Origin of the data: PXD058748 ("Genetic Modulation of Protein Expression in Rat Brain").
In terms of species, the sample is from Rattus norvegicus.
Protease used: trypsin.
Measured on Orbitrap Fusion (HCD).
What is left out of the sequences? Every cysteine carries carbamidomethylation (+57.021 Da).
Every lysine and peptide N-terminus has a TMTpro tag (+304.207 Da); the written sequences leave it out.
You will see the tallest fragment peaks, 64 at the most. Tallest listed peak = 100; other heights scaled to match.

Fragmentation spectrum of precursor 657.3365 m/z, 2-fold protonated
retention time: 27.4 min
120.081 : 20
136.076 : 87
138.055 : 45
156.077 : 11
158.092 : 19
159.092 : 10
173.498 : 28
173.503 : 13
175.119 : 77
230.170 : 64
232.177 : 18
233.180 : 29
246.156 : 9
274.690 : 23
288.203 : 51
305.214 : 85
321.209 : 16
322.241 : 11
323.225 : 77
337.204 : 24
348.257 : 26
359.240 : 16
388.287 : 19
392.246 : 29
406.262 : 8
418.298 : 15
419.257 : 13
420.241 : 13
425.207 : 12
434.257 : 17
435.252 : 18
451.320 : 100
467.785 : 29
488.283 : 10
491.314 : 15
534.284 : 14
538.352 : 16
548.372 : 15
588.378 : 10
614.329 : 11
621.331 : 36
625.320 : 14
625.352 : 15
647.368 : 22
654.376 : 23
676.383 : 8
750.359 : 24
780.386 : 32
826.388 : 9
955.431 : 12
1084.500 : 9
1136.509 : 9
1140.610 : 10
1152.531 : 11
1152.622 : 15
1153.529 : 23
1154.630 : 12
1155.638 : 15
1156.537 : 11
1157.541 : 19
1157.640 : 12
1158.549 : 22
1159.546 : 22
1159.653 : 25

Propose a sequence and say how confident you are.
NDYEELAR (99%)

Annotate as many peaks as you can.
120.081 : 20 [?]
136.076 : 87 [imm Y]
138.055 : 45 [?]
156.077 : 11 [?]
158.092 : 19 [y1-NH3]
159.092 : 10 [?]
173.498 : 28 [?]
173.503 : 13 [?]
175.119 : 77 [y1]
230.170 : 64 [?]
232.177 : 18 [?]
233.180 : 29 [?]
246.156 : 9 [y2]
274.690 : 23 [?]
288.203 : 51 [?]
305.214 : 85 [tag ion]
321.209 : 16 [?]
322.241 : 11 [?]
323.225 : 77 [?]
337.204 : 24 [?]
348.257 : 26 [?]
359.240 : 16 [y3]
388.287 : 19 [?]
392.246 : 29 [?]
406.262 : 8 [?]
418.298 : 15 [?]
419.257 : 13 [b1]
420.241 : 13 [?]
425.207 : 12 [?]
434.257 : 17 [?]
435.252 : 18 [?]
451.320 : 100 [?]
467.785 : 29 [?]
488.283 : 10 [y4]
491.314 : 15 [?]
534.284 : 14 [b2]
538.352 : 16 [?]
548.372 : 15 [?]
588.378 : 10 [?]
614.329 : 11 [?]
621.331 : 36 [?]
625.320 : 14 [?]
625.352 : 15 [?]
647.368 : 22 [?]
654.376 : 23 [?]
676.383 : 8 [?]
750.359 : 24 [?]
780.386 : 32 [y6]
826.388 : 9 [b4]
955.431 : 12 [b5]
1084.500 : 9 [?]
1136.509 : 9 [?]
1140.610 : 10 [?]
1152.531 : 11 [?]
1152.622 : 15 [?]
1153.529 : 23 [?]
1154.630 : 12 [?]
1155.638 : 15 [?]
1156.537 : 11 [?]
1157.541 : 19 [?]
1157.640 : 12 [?]
1158.549 : 22 [?]
1159.546 : 22 [?]
1159.653 : 25 [?]

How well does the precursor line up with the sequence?
The error is 0.0 ppm relative to the theoretical m/z of 657.3365.

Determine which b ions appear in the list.
b1, b2, b4 and b5.

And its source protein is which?
Short transient receptor potential channel 1 (Trpc1, Q9QX01), residues 222 to 229 (not unique: other genes encoding it, 1).

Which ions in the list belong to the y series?
y1, y2, y3, y4 and y6.